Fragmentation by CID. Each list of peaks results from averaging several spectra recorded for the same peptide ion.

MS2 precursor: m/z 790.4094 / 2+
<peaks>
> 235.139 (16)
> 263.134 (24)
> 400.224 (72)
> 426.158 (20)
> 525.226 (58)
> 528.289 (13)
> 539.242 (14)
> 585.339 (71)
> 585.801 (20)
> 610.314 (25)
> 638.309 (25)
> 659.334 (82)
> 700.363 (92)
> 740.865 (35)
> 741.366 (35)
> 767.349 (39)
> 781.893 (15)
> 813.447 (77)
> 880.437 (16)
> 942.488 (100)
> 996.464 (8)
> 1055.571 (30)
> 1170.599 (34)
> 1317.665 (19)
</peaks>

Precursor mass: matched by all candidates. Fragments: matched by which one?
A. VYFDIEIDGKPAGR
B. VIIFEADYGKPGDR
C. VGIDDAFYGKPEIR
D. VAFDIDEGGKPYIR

A. Compare the matched b and y ions: 17 for A, 1 for B, 1 for C and 1 for D.

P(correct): 99%
Interpreted peaks: y9 942.49 | y7 700.36 | y12++ 659.33 | y8 813.45 | y4 400.22 | y6 585.34 | b4 525.23 | b6 767.35 | y13++ M+1 741.37 | y13++ 740.87 | y11 1170.60 | y10 1055.57 | b5 638.31 | a5 610.31 | b2 263.13 | y11++ 585.80 | int(YFD) 426.16 | y12 1317.67 | a2 235.14 | b7 880.44 | int(YFDI) 539.24 | y10++ 528.29